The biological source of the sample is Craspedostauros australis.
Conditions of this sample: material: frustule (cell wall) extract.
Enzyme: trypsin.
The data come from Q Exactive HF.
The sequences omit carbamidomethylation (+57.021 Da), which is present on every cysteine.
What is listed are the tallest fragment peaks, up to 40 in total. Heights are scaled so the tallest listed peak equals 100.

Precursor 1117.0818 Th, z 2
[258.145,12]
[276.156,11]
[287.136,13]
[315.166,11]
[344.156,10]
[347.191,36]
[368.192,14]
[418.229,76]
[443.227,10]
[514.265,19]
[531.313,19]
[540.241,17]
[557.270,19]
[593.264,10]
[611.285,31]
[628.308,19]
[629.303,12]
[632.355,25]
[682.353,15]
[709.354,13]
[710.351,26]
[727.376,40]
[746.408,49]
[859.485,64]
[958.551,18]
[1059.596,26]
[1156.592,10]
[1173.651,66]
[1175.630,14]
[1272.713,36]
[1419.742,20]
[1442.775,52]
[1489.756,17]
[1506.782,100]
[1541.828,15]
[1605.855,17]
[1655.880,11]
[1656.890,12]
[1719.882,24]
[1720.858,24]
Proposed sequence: AVGSAQNVSM[+15.9949]VNTVLNTIAAEK
How sure: 99%
Other contenders: none in contention
Matched intensity: 84%
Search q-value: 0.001
Source protein: GS catalytic domain-containing protein (CAUS1442_LOCUS2301, A0A7R9WNK5)
Location: 102-123
Species: Craspedostauros australis
Marked peaks: [(1506.782, "y14"), (418.229, "y4"), (1173.651, "y11"), (859.485, "y8"), (1442.775, "y14-64"), (746.408, "y7"), (727.376, "b8"), (347.191, "y3"), (1272.713, "y12"), (611.285, "b7-17"), (1059.596, "y10"), (710.351, "b8-17"), (632.355, "y6"), (1719.882, "y16"), (1419.742, "y13"), (531.313, "y5"), (514.265, "b6"), (628.308, "b7"), (958.551, "y9"), (1605.855, "y15"), (1489.756, "y14-17"), (368.192, "b5-18"), (287.136, "int SAQ"), (709.354, "b8-18"), (258.145, "y2-18"), (276.156, "y2"), (315.166, "b4"), (344.156, "int GSAQ")]